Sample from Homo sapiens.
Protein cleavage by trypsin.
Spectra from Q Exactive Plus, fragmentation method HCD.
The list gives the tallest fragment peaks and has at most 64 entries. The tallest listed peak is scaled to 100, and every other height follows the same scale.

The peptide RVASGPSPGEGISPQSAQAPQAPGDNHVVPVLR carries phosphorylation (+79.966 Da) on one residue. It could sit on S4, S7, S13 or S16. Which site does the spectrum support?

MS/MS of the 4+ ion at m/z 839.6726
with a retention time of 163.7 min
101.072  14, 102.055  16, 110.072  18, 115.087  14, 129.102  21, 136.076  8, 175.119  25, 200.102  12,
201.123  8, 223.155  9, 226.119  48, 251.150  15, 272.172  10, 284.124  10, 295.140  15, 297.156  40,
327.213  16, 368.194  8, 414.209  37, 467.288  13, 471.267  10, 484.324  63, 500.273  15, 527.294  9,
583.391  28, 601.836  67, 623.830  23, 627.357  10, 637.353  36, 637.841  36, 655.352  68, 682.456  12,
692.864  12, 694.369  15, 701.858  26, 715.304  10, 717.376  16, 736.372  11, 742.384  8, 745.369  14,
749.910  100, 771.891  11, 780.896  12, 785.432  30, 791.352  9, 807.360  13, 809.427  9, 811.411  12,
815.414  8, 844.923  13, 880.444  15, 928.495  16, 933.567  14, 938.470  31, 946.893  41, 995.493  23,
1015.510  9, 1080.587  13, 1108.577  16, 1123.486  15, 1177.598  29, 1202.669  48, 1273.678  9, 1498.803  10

The location is S13: RVASGPSPGEGIS[Phospho]PQSAQAPQAPGDNHVVPVLR. S13 fits y20^3 at 694.369 and y18^2 at 928.495; the alternative, S16, fails to. It is S13, and not S7, that fits b7 at 655.352, b10 at 938.470 and b11 at 995.493. Evidence: b7 at 655.352, b10 at 938.470 and b11 at 995.493. Fits S13. Does not fit S4.

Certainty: 98%
Fragment matches:
- immonium Q, 101.072
- immonium E, 102.055
- immonium H, 110.072
- y1, 175.119
- internal-AQ, 200.102
- internal-PQ, 226.119
- internal-PGE, 284.124
- internal-QAP, 297.156
- b3, 327.213
- b8-NH3^2, 368.194
- y8^2, 467.288
- b5, 471.267
- y4, 484.324
- y14^3, 500.273
- y5, 583.391
- y11^2, 601.836
- a7, 627.357
- y12^2, 637.353
- b7, 655.352
- y6, 682.456
- y13-NH3^2, 692.864
- y20^3, 694.369
- b15-H3PO4^2, 701.858
- b16-H3PO4^2, 745.369
- y14^2, 749.910
- b17-H3PO4^2, 780.896
- y15^2, 785.432
- b9, 809.427
- b18-H3PO4^2, 844.923
- b19-H3PO4^2, 880.444
- y18^2, 928.495
- y8, 933.567
- b10, 938.470
- b11, 995.493
- a12, 1080.587
- b12, 1108.577
- b13-H3PO4, 1177.598
- y11, 1202.669
- y14, 1498.803